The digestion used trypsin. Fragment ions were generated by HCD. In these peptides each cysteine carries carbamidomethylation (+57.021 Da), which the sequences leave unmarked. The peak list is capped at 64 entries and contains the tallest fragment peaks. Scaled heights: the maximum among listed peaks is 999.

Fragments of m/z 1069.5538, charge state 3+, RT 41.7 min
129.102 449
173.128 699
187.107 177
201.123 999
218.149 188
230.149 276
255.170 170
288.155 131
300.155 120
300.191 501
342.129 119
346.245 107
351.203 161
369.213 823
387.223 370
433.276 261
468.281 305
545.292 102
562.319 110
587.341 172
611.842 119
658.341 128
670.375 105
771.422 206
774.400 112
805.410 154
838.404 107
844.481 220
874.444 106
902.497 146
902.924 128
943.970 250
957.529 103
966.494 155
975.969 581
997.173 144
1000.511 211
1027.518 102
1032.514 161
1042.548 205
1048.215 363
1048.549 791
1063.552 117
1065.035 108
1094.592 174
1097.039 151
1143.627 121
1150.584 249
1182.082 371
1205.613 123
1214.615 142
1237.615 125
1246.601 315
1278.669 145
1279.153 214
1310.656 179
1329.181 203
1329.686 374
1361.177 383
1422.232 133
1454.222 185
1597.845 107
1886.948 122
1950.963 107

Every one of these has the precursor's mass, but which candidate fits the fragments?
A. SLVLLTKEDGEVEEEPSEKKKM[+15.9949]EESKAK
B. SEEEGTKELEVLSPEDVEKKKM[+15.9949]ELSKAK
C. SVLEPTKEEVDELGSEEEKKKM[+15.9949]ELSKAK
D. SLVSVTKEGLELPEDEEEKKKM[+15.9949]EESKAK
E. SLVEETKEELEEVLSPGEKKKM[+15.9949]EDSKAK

Answer: D, SLVSVTKEGLELPEDEEEKKKM[+15.9949]EESKAK. Tally of matched b and y ions: 11 for A, 3 for B, 6 for C, 25 for D and 6 for E.

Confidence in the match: 99%
What each peak is:
b(2) 201.123
b(4)-H2O 369.213
prec-CH4SO^3 13C 1048.549
a(2) 173.128
y(16)^2 975.969
b(3) 300.191
y(1)-H2O 129.102
y(23)^2 1361.177
y(23)-CH4SO^2 13C 1329.686
y(20)^2 1182.082
b(4) 387.223
prec-CH4SO^3 1048.215
y(21)^2 1246.601
b(5)-H2O 468.281
TK internal 230.149
y(4) 433.276
y(16)-CH4SO^2 943.970
b(8) 844.481
y(17)-CH4SO^2 1000.511
y(23)-CH4SO^2 1329.181
y(2) 218.149
y(25)^2 1454.222
y(22)^2 1310.656
VS internal 187.107
y(9) 1094.592
b(6) 587.341
y(17)^2 1032.514
y(8) 966.494
y(13)^2 805.410
y(18)^2 1097.039
y(8)-CH4SO 902.497
y(21)-CH4SO^2 1214.615
y(25)-CH4SO^2 1422.232
SVT internal 288.155
y(21)-H2O^2 1237.615
b(11) 1143.627
EGL internal 300.155
PED internal 342.129
y(10)^2 611.842
prec-H2O^3 1063.552
y(7)-CH4SO 774.400
y(5) 562.319
y(18)-CH4SO^2 1065.035
b(15) 1597.845
y(7) 838.404
y(3) 346.245
y(16) 1950.963
y(5)-NH3 545.292